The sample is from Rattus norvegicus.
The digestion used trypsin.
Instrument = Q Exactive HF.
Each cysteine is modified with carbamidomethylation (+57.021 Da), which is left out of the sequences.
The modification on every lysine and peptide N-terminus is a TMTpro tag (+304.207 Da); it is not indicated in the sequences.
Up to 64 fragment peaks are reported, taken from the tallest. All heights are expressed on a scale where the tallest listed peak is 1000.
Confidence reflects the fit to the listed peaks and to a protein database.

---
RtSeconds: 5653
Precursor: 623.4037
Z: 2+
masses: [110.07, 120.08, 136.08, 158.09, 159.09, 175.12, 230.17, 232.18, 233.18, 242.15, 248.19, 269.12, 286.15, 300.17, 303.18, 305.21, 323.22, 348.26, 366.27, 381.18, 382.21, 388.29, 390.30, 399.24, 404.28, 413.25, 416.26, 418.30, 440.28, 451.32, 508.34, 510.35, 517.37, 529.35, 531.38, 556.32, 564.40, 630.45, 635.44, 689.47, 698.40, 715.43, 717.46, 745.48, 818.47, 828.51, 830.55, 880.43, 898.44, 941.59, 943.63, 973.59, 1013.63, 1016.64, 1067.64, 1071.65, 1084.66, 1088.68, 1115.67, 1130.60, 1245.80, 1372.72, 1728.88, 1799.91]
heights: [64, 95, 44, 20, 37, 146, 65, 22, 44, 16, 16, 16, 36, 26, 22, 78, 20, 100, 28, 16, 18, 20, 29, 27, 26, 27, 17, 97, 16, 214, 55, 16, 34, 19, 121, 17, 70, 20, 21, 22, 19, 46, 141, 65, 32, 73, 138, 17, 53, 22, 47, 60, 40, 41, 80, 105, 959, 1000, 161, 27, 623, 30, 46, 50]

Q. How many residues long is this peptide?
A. 7 residues long.

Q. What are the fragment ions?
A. 175.12 [y1+], 303.18 [y2+], 416.26 [y3+], 529.35 [y4+], 715.43 [y5+], 828.51 [y6+], 418.30 [b1+], 531.38 [b2+], 717.46 [b3+], 830.55 [b4+], 943.63 [b5+], 158.09 [y1-NH3+], 286.15 [y2-NH3+], 399.24 [y3-NH3+], 698.40 [y5-NH3+], 390.30 [a1+], 689.47 [a3+], 1245.80 [precursor+], 159.09 [Imm-W], 305.21 [whole tag]

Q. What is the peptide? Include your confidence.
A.
* LLWLLQR | almost certain, 99%